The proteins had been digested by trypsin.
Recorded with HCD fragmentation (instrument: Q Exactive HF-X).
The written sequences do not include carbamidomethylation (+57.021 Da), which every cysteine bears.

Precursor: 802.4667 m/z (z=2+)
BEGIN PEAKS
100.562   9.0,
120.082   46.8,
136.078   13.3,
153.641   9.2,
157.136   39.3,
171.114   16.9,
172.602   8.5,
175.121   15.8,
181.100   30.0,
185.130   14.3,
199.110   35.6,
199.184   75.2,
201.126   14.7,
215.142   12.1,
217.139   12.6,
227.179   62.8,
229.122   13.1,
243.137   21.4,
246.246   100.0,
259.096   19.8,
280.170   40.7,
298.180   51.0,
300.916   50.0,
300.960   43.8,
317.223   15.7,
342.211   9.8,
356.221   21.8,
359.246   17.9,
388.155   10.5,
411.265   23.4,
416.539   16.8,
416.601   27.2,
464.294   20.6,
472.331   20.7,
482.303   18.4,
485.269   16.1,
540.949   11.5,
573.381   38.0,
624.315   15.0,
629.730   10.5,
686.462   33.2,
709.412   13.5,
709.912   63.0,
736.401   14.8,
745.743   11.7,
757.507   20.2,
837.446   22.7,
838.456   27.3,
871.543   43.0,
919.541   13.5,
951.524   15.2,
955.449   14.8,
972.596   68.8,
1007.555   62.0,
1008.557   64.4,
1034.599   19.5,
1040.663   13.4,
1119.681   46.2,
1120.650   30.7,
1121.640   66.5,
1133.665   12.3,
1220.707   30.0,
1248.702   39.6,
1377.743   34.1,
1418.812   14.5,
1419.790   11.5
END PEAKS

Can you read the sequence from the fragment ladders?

Since the precursor at m/z 802.4667 has charge 2+, its neutral mass is 1602.919 Da.

y ladder, starting at 19.018 for water plus a proton, read from the C-terminus:
y1 175.121: +156.103 = R
y3 359.246: +184.125 = a gap, perhaps A + L/I
y4 472.331: +113.085 = L/I
y5 573.381: +101.050 = T
y6 686.462: +113.081 = L/I
y7 757.507: +71.045 = A
y8 871.543: +114.036 = N
y9 972.596: +101.053 = T
y10 1119.681: +147.085 = F
The whole peptide (MH+) lies 484.25 above the last y ion, matching a gap (residues unknown)

b ions read from the N-terminal end; the starting point is a proton (1.007):
b2 227.179: +226.172 = maybe L/I + L/I
b3 356.221: +129.042 = E
b4 485.269: +129.048 = E

From these steps alone: <gap 226.172>EEFTNALTL<gap 184.125>R. I and L are not distinguished.

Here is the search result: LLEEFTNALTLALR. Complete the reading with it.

LL accounts for the 226.172 gap (calc. 226.168).
AL accounts for the 184.125 gap (calc. 184.121).
Calculated mass 1602.898 Da; observed 1602.919 Da.

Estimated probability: 0.99
What each peak is: y(1) (175.121) | y(3) (359.246) | y(4) (472.331) | y(5) (573.381) | y(6) (686.462) | y(7) (757.507) | y(8) (871.543) | y(9) (972.596) | y(10) (1119.681) | y(11) (1248.702) | y(12) (1377.743) | b(2) (227.179) | b(3) (356.221) | b(4) (485.269) | y(3)-NH3 (342.211) | a(2) (199.184) | imm F (120.082)